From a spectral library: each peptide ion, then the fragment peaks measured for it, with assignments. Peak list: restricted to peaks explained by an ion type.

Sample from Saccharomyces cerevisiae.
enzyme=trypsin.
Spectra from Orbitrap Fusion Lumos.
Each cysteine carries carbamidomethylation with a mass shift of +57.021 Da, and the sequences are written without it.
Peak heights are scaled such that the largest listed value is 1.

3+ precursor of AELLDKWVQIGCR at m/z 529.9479
'173.092': 0.76 a2
'175.119': 0.43 y1
'201.087': 0.77 b2
'314.170': 0.24 b3
'341.218': 0.22 int VQI
'392.170': 0.53 y3
'505.253': 0.61 y4
'523.782': 0.25 y8(2+)
'581.295': 0.43 y9(2+)
'633.312': 0.78 y5
'637.838': 0.52 y10(2+)
'694.380': 1.00 y11(2+)
'732.382': 0.64 y6
'856.455': 0.19 b7
'918.461': 0.79 y7
Estimated probability: 99%

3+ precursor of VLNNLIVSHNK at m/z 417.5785
'110.071': 0.07 imm(H)
'129.102': 0.08 y1-H2O
'130.086': 0.04 y1-NH3
'147.113': 0.08 y1
'185.165': 0.44 a2
'200.139': 0.08 int LN-CO
'201.098': 0.04 int NN-CO
'213.160': 0.13 b2
'225.098': 0.09 int SH
'228.134': 0.18 int LN
'229.093': 0.38 int NN
'252.109': 0.06 int HN
'261.156': 0.23 y2
'306.156': 0.04 int VSH-H2O
'324.166': 0.11 int VSH
'327.203': 0.08 b3
'339.141': 0.05 int SHN
'342.177': 0.44 int LNN
'381.187': 0.04 y3-NH3
'398.214': 0.21 y3
'413.251': 0.04 a4
'424.219': 0.05 b4-NH3
'437.250': 0.04 int IVSH
'438.209': 0.07 int VSHN
'441.245': 0.24 b4
'455.261': 0.13 int LNNL
'468.219': 0.05 y4-NH3
'485.246': 0.56 y4
'511.274': 0.07 y9-NH3(2+)
'519.788': 0.08 y9(2+)
'526.334': 0.06 a5
'537.304': 0.07 b5-NH3
'554.330': 0.18 b5
'566.305': 0.10 y5-H2O
'567.287': 0.07 y5-NH3
'576.331': 0.06 y10(2+)
'584.315': 1.00 y5
'679.388': 0.05 y6-H2O
'680.374': 0.05 y6-NH3
'697.399': 0.68 y6
'810.484': 0.24 y7
'924.526': 0.13 y8
Estimated probability: 99%